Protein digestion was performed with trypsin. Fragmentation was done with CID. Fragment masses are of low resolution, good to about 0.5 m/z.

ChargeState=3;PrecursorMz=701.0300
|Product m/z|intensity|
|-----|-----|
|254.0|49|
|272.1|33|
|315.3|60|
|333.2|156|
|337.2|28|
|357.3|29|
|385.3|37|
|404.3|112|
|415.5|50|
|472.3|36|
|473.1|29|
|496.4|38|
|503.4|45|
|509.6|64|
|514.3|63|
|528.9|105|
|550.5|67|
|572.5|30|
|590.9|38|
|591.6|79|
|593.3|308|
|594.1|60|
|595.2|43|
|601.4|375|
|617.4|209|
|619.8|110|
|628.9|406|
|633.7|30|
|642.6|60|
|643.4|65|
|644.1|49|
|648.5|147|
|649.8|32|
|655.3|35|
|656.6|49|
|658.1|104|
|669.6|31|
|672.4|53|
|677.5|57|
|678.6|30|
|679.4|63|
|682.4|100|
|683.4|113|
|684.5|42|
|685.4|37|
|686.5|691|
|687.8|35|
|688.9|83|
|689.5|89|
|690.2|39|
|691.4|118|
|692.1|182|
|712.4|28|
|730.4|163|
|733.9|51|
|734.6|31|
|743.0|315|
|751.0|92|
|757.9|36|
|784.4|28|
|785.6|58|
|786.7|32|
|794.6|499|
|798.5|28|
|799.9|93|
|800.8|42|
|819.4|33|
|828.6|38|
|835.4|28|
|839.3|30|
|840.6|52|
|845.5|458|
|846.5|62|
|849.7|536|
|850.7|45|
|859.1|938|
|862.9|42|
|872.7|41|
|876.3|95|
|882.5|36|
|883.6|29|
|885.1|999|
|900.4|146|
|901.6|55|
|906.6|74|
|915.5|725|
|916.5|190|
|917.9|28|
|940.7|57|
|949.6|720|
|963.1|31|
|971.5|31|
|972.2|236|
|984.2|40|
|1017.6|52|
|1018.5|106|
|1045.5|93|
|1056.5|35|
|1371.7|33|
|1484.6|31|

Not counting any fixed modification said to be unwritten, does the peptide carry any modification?
Modifications to report: none.

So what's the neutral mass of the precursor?
The value is 2100.068 Da, the product of (m/z − 1.00728) and 3.

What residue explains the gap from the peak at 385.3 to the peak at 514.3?
Gap: 129.0 | Match: glutamate (E) | Residue mass: 129.0

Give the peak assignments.
333.2: y3, 404.3: y4, 503.4: y5, 617.4: y6, 845.5: y8, 916.5: y9, 1045.5: y10, 658.1: y12^2, 751.0: y14^2, 794.6: y15^2, 859.1: y16^2, 915.5: y17^2, 972.2: y18^2, 648.5: y18^3, 385.3: b4, 514.3: b5, 900.4: b9, 528.9: b10^2, 593.3: b11^2, 628.9: b12^2, 743.0: b14^2, 799.9: b15^2, 849.7: b16^2, 885.1: b17^2, 949.6: b18^2, 315.3: y3-H2O, 496.4: b5-H2O, 882.5: b9-H2O, 619.8: b12-H2O^2, 601.4: y11^2 or b6, 686.5: y13^2 or b13^2, 730.4: y7 or b7, 876.3: b17-H2O^2 or b17-NH3^2, 846.5: y8 isotope, 901.6: b9 isotope

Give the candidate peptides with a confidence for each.
ASILESEGIREADINVAEGK
P(correct): 0.99

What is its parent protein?
Band 7 domain-containing protein (A0A8W8HWV7), residues 217 to 236; number of other genes with the same peptide: 4.